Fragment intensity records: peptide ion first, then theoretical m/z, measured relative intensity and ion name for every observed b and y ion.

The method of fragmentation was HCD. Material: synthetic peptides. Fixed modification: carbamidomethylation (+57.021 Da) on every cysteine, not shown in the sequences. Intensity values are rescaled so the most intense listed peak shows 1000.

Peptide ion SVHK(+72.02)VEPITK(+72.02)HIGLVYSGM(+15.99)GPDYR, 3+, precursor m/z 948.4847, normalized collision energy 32
175.119 | 876 y1
187.108 | 21 b2
324.167 | 564 b3
338.182 | 1000 y2
524.283 | 342 b4
532.293 | 58 b9++
607.283 | 74 y5
623.351 | 581 b5
700.880 | 207 b11++
752.394 | 334 b6
757.422 | 85 b12++
785.933 | 210 b13++
811.340 | 265 y7
842.475 | 319 b14++
890.938 | 32 y15++
892.009 | 178 b15++
941.462 | 347 y16++
962.531 | 84 b8
1017.057 | 61 b17++
1045.568 | 19 b18++
1046.530 | 285 y18++
1061.436 | 279 y9
1063.578 | 41 b9
1111.052 | 40 y19++
1160.504 | 399 y10
1253.636 | 126 b22++
1260.644 | 154 y21++
1263.694 | 53 b10
1273.588 | 42 y11
1330.610 | 407 y12
1400.753 | 27 b11
1443.694 | 141 y13
1580.753 | 49 y14

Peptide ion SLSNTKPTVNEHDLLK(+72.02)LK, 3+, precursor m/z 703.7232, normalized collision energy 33
147.113 | 442 y1
201.123 | 753 b2
260.197 | 339 y2
288.155 | 124 b3
316.174 | 31 b6++
402.198 | 34 b4
460.313 | 336 y3
469.787 | 291 y7++
503.246 | 105 b5
573.397 | 140 y4
586.301 | 41 b11++
591.330 | 88 y9++
631.341 | 104 b6
640.864 | 93 y10++
654.831 | 65 b12++
686.481 | 222 y5
691.388 | 94 y11++
712.344 | 274 b13++
739.914 | 1000 y12++
768.886 | 180 b14++
801.508 | 401 y6
803.962 | 292 y13++
825.428 | 237 b15++
829.441 | 37 b8
854.486 | 135 y14++
911.507 | 116 y15++
925.486 | 83 b16++
928.510 | 139 b9
938.567 | 263 y7
955.023 | 371 y16++
1067.609 | 102 y8
1171.595 | 88 b11
1181.652 | 213 y9
1280.721 | 61 y10
1381.769 | 62 y11
1478.821 | 542 y12

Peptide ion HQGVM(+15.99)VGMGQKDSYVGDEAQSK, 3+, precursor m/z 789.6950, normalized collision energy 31
147.113 | 258 y1
211.611 | 16 b4++
234.145 | 729 y2
266.125 | 1000 b2
285.129 | 137 b5++
323.146 | 75 b3
334.663 | 53 b6++
362.203 | 251 y3
363.174 | 223 b7++
422.215 | 233 b4
428.694 | 32 b8++
433.241 | 347 y4
457.205 | 37 b9++
562.283 | 342 y5
569.250 | 154 b5
585.281 | 23 b11++
599.765 | 10 y11++
642.795 | 201 b12++
663.812 | 258 y12++
668.318 | 245 b6
677.310 | 193 y6
686.311 | 72 b13++
725.340 | 321 b7
734.332 | 823 y7
756.352 | 177 y14++
767.842 | 15 b14++
817.377 | 67 b15++
821.872 | 16 y15++
833.400 | 543 y8
845.887 | 18 b16++
850.383 | 177 y16++
856.380 | 235 b8
899.917 | 69 y17++
903.401 | 176 b17++
913.402 | 167 b9
967.922 | 67 b18++
973.435 | 166 y18++
996.463 | 243 y9
1003.441 | 48 b19++
1022.969 | 19 y19++
1041.460 | 282 b10
1051.480 | 406 y20++
1067.470 | 55 b20++
1083.495 | 503 y10
1115.509 | 115 y21++
1169.555 | 37 b11
1198.522 | 589 y11
1284.582 | 29 b12
1326.617 | 146 y12
1371.614 | 33 b13
1454.676 | 7 y13
1511.697 | 59 y14
1699.759 | 40 y16
1798.828 | 33 y17

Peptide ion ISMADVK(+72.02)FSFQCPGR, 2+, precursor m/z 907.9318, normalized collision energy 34
175.119 | 255 y1
201.123 | 247 b2
232.140 | 26 y2
329.193 | 315 y3
332.164 | 71 b3
403.201 | 41 b4
518.228 | 111 b5
1198.567 | 44 y9
1198.581 | 1000 b10

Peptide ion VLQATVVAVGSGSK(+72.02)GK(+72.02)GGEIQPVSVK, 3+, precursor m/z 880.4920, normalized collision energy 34
147.113 | 143 y1
213.160 | 91 b2
246.181 | 95 y2
333.213 | 388 y3
341.218 | 164 b3
412.255 | 84 b4
432.282 | 35 y4
450.263 | 17 y8++
513.303 | 88 b5
529.334 | 1000 y5
607.343 | 19 y11++
612.372 | 102 b6
657.393 | 140 y6
711.440 | 74 b7
735.912 | 27 y13++
770.477 | 147 y7
782.477 | 114 b8
870.978 | 14 b18++
879.965 | 23 y17++
881.545 | 55 b9
899.520 | 54 y8
929.499 | 18 y18++
956.541 | 189 y9
1013.563 | 676 y10
1014.552 | 427 y20++
1213.679 | 116 y11
1270.700 | 381 y12
1470.816 | 31 y13
1557.848 | 17 y14
1614.870 | 17 y15
1758.923 | 27 y17

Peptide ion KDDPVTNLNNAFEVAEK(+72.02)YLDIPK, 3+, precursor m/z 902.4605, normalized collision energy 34
147.113 | 172 y1
244.129 | 79 b2
244.166 | 1000 y2
357.250 | 141 y3
359.156 | 117 b3
442.230 | 59 b8++
472.277 | 172 y4
474.774 | 26 y7++
499.251 | 18 b9++
555.277 | 150 b5
556.273 | 163 b10++
585.361 | 116 y5
591.791 | 207 b11++
656.325 | 81 b6
665.325 | 39 b12++
729.847 | 42 b13++
748.424 | 199 y6
770.368 | 85 b7
883.452 | 87 b8
948.540 | 120 y7
997.495 | 92 b9
1077.583 | 166 y8
1111.538 | 64 b10
1148.620 | 252 y9
1182.575 | 179 b11
1247.688 | 123 y10
1329.643 | 52 b12
1376.731 | 72 y11
1458.686 | 108 b13
1523.799 | 56 y12
1557.754 | 39 b14
1757.834 | 36 b16

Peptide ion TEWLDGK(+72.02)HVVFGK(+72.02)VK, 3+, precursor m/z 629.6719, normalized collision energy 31
147.113 | 1000 y1
231.098 | 579 b2
246.181 | 283 y2
375.231 | 265 y6++
417.177 | 233 b3
446.297 | 11 y3
493.295 | 86 y8++
503.319 | 165 y4
530.261 | 189 b4
619.314 | 64 b10++
621.864 | 242 y10++
645.288 | 15 b5
650.387 | 381 y5
679.377 | 283 y11++
735.919 | 264 y12++
749.456 | 124 y6
821.417 | 28 b13++
828.959 | 293 y13++
848.524 | 187 y7
902.425 | 75 b7
985.583 | 221 y8
1138.553 | 22 b9
1237.621 | 27 b10